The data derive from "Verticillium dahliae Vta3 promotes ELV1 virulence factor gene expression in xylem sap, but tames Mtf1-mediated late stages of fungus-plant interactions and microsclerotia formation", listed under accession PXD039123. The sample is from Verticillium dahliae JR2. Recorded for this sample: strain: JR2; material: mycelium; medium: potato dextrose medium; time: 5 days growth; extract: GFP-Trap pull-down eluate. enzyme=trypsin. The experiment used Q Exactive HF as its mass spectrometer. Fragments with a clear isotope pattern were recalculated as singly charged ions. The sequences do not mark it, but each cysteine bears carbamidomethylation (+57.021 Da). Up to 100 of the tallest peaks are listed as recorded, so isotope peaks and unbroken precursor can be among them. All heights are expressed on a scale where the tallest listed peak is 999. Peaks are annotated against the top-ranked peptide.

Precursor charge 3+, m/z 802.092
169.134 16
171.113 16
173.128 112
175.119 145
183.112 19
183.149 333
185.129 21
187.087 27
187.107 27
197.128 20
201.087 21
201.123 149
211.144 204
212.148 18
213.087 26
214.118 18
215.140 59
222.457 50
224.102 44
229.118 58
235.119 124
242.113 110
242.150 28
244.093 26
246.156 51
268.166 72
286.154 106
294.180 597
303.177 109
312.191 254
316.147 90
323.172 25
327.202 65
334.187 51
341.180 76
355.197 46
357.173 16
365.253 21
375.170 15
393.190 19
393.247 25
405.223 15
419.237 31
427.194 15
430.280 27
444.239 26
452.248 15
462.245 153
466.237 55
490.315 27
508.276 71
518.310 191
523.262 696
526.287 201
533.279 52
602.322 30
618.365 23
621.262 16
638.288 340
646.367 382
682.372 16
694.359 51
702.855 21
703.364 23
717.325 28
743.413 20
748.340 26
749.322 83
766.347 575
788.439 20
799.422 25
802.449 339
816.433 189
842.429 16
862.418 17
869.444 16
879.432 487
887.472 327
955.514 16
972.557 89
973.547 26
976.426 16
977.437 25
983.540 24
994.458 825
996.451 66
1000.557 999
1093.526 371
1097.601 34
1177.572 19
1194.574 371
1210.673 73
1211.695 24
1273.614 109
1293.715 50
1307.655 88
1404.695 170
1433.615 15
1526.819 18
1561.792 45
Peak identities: 175.12 [y1], 246.16 [y2], 303.18 [y3], 466.24 [y4], 523.26 [y5], 638.29 [y6], 766.35 [y7], 879.43 [y8], 994.46 [y9], 1093.53 [y10], 1194.57 [y11], 1307.66 [y12], 1404.70 [y13], 702.86 [y13^2], 185.13 [b2], 419.24 [b4], 518.31 [b5], 646.37 [b6], 743.41 [b7], 887.47 [b9], 444.24 [b9^2], 1000.56 [b10], 1097.60 [b11], 286.15 [y3-17], 621.26 [y6-17], 748.34 [y7-18], 749.32 [y7-17], 977.44 [y9-17], 983.54 [b10-17], 490.32 [a5], 972.56 [a10], 171.11 [int GL], 173.13 [int TV-28], 183.11 [int TV-18], 183.15 [int LP-28], 197.13 [int LT-18], 201.12 [int TV], 211.14 [int LP], 215.14 [int LT], 224.10 [int PSG-18], 229.12 [int DI], 235.12 [int PH], 242.11 [int PSG], 242.15 [int IQ], 244.09 [int QD], 268.17 [int GLP], 294.18 [int PLT-18], 312.19 [int PLT], 316.15 [int TVD], 334.19 [int PHV], 355.20 [int PSGL], 405.22 [int APHV], 452.25 [int PSGLP], 462.25 [int PHVQ], 526.29 [int PLTVD], 212.15 [int LP+i]
Match: LAPHVQPSGLPLTVDIQDGYGAR, secure
Theoretical neutral mass: 2403.2547 Da
Share of listed intensity explained: 84%
Backbone bonds with an ion: 19 of 22